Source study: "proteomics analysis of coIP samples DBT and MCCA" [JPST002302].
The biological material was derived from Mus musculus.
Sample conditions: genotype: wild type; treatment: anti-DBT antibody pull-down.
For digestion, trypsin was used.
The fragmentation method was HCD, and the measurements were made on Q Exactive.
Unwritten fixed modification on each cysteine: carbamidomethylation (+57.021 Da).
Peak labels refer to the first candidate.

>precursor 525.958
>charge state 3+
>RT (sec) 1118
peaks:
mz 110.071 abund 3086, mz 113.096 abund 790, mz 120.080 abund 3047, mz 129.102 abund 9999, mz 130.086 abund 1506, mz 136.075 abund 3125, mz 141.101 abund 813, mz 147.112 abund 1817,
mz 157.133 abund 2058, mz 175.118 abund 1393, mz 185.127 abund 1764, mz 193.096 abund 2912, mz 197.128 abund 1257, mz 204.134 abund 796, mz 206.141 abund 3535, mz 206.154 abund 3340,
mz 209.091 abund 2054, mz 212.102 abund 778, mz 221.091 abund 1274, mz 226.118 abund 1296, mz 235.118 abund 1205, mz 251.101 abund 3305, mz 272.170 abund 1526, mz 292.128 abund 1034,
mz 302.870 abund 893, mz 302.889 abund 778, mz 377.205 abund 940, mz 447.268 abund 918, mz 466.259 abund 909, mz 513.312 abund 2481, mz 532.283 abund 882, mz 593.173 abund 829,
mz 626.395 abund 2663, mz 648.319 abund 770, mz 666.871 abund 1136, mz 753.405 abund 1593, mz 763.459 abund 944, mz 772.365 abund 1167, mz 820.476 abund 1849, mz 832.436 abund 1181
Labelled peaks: 110.071 [imm(H)], 626.395 [y5+], 820.476 [y7+], 272.170 [y2+], 175.118 [y1+], 226.118 [b2-H2O+], 666.871 [y12++], 763.459 [y6+], 466.259 [y8-NH3++], 532.283 [b10++]
Plausible peptides:
  DKGVLDQGHIQLPR (98%)
Molecular formula: C68H114N22O21; Monoisotopic mass: 1574.8529 Da; Share of listed intensity explained: 21%; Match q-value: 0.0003; Observed mass: 1574.852 Da; Order not fixed by the main ion series: D1-K2, G3-Q7, Q11-L12